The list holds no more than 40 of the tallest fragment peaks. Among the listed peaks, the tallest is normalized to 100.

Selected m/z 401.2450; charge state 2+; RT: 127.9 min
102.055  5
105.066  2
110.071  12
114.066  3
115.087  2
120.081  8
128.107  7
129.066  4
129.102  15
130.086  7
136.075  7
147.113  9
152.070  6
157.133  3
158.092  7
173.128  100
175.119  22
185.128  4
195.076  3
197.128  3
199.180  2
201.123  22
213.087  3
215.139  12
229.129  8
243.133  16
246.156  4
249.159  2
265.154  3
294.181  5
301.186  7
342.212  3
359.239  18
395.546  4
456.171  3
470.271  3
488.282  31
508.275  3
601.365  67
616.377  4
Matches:
* SIIEIAR - 99%
PTMs: none
Backbone bonds with an ion: 5 of 6
Source protein: T-complex protein 1 subunit gamma (bma-cct-3, A0A0K0IYP4)
Position in protein: 82-88
Protein's organism: Brugia malayi
Explained peaks: y_1 at 175.119, y_2 at 246.156, y_3 at 359.239, y_4 at 488.282, y_5 at 601.365, y_5++ at 301.186, b_2 at 201.123, y_1-NH3 at 158.092, y_2-NH3 at 229.129, y_3-NH3 at 342.212, y_4-H2O at 470.271, a_2 at 173.128, internal IA-CO at 157.133, internal IA at 185.128, internal IE-CO at 215.139, internal IE at 243.133, E immonium at 102.055

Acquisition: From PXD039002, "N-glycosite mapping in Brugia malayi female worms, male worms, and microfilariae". Taxonomy: Brugia malayi. Recorded for this sample: material: whole worms; time: adult male; treatment: PNGase F deglycosylation in 18O water; extract: total tryptic peptides (no enrichment). The sample was digested using trypsin. Spectra were acquired on Q Exactive.